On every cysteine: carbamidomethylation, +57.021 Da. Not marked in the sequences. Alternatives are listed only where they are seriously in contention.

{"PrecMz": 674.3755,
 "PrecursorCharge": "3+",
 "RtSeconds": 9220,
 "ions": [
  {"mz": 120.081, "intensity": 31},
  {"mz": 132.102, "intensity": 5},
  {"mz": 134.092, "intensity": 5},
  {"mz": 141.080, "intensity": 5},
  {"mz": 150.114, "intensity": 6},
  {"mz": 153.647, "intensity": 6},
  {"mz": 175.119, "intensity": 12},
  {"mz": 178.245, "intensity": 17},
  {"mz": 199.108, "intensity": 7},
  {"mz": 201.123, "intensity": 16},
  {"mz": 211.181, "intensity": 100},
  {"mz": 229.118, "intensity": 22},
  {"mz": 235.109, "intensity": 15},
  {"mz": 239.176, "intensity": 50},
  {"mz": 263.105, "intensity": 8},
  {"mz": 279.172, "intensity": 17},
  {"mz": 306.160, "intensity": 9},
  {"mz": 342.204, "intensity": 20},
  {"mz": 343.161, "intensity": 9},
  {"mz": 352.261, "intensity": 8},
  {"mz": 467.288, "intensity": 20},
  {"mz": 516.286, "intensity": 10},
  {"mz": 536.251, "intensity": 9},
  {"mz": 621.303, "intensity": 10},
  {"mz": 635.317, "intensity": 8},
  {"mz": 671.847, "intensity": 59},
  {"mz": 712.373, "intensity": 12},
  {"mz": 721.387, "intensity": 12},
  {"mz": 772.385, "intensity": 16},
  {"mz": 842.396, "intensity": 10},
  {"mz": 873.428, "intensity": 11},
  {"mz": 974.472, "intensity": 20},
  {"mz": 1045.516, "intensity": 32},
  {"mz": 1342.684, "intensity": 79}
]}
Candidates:
1. (+26.02)-LVLDIVPTVATTHVTEMR (confidence 0.85)
Mods: an acetaldehyde adduct on the N-terminus
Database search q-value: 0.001
Fragment assignments: 175.119 [y1], 199.108 [int PT], 201.123 [int TV], 211.181 [a2], 229.118 [int LD], 239.176 [b2], 306.160 [y2], 342.204 [int LDI], 352.261 [b3], 467.288 [b4], 536.251 [y4], 635.317 [y5], 671.847 [y12^2], 712.373 [y13-18^2], 721.387 [y13^2], 772.385 [y6], 873.428 [y7], 974.472 [y8], 1045.516 [y9], 1342.684 [y12]

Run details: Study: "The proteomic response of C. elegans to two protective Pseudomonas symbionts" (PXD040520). The sample under study is from Caenorhabditis elegans. The digestion used trypsin. Fragment spectra were generated by HCD and measured on Orbitrap Fusion Lumos.